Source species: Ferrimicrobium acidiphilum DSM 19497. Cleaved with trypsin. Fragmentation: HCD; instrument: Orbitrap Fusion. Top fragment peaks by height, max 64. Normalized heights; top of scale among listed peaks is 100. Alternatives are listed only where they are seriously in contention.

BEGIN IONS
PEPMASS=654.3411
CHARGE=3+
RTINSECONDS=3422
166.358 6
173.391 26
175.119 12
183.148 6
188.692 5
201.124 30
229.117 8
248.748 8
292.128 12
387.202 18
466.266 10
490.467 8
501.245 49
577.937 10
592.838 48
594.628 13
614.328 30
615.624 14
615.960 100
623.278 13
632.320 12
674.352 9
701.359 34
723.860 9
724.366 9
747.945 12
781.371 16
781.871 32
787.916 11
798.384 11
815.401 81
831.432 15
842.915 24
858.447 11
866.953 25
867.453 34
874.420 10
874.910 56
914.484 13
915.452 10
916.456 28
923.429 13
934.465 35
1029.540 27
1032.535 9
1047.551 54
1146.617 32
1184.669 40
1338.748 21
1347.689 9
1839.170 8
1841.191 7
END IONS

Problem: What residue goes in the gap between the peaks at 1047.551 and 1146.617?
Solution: For a gap of 99.066, the match is valine (V), with residue mass 99.068.

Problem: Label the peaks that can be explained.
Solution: {"175.119": "y1 +R", "387.202": "y3 +PD", "501.245": "y4 +N", "614.328": "y5 +I", "701.359": "y6 +S", "815.401": "y7 +N", "914.484": "y8 +V", "1338.748": "y12", "831.432": "y15++ +DAH", "866.953": "y16++ +A", "229.117": "b2 +DL", "623.278": "b6", "934.465": "b9 +PLT", "1047.551": "b10 +I", "1146.617": "b11 +V", "1347.689": "b13 +NS", "674.352": "b13++", "787.916": "b15++ +IN", "798.384": "y7-NH3", "858.447": "y16-NH3++", "916.456": "b9-H2O", "1029.540": "b10-H2O", "201.124": "a2", "867.453": "y16++ isotope"}

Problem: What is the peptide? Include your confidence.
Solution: DLADAHPLTIVNSINPDR
Match confidence: high

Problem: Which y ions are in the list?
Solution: y1, y3, y4, y5, y6, y7, y8, y12, y15 and y16.

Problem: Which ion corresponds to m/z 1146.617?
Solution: The peak at m/z 1146.617 is b11: the first 11 residues (DLADAHPLTIV), charge 1+.

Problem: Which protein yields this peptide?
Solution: Threonine synthase (thrC, A0A0D8FX78), residues 145 to 162.

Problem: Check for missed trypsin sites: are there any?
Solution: None were missed.